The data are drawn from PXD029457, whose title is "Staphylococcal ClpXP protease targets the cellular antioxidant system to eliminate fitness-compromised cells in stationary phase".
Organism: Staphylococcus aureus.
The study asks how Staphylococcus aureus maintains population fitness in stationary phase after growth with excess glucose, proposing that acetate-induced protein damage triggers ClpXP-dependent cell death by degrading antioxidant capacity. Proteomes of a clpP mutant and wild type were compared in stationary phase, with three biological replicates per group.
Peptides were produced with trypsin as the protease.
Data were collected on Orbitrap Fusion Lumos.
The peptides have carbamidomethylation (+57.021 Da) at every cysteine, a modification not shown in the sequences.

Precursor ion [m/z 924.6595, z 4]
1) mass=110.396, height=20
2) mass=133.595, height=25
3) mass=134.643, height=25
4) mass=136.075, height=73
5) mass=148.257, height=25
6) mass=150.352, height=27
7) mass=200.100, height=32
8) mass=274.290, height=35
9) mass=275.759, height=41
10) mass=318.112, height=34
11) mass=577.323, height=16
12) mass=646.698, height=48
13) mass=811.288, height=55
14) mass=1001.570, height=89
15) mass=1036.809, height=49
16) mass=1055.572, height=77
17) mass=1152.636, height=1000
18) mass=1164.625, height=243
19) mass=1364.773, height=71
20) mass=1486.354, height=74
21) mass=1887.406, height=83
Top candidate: AQGNDEAHEM(+15.99)DEDYIEALEYGM(+15.99)PPTGGLGIGIDR
Est. probability: 60%
Fragment annotation: 136.08 (imm. Y), 200.10 (b2), 811.29 (b14^2), 1055.57 (y11), 1152.64 (y12)